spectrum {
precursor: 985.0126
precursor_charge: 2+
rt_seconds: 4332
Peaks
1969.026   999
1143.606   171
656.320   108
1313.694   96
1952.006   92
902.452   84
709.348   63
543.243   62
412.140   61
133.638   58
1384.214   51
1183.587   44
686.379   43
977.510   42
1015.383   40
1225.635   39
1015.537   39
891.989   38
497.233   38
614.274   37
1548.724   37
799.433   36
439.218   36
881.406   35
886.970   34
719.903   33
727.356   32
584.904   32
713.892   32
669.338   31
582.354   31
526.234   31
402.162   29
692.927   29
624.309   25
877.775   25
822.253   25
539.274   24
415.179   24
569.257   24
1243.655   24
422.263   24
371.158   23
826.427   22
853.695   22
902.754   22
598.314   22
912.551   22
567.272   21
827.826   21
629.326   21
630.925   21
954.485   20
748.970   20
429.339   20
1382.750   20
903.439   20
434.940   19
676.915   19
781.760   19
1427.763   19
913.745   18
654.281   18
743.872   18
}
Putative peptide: DAGEGLLAVQITDQEGKPK (0.90)
PTMs: none | Molecular formula: C84H141N23O31 | Calculated mass: 1968.0164 Da | Matched intensity: 28% | Bond coverage: 8 of 18 | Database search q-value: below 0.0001 | From protein: Filamin-B (FLNB, O75369) | Residues: 1546-1564 | Taxon: Homo sapiens | Stretches of unproven order: D1-A2, G3-L6, T12-D13, Q14-K19
Ion assignments:
- 412.140: b5-H2O
- 543.243: b6
- 656.320: b7
- 686.379: y6
- 709.348: b8-H2O
- 713.892: y13^2
- 727.356: b8
- 826.427: b9
- 891.989: y17^2
- 902.452: y8
- 903.439: b18-NH3^2
- 954.485: b10
- 1015.537: y9
- 1143.606: y10
- 1225.635: y11-NH3
- 1313.694: y12

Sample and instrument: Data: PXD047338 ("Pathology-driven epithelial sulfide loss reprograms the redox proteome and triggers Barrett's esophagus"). Source species: Homo sapiens. Proteins were digested with trypsin. Instrument of acquisition: timsTOF Pro 2.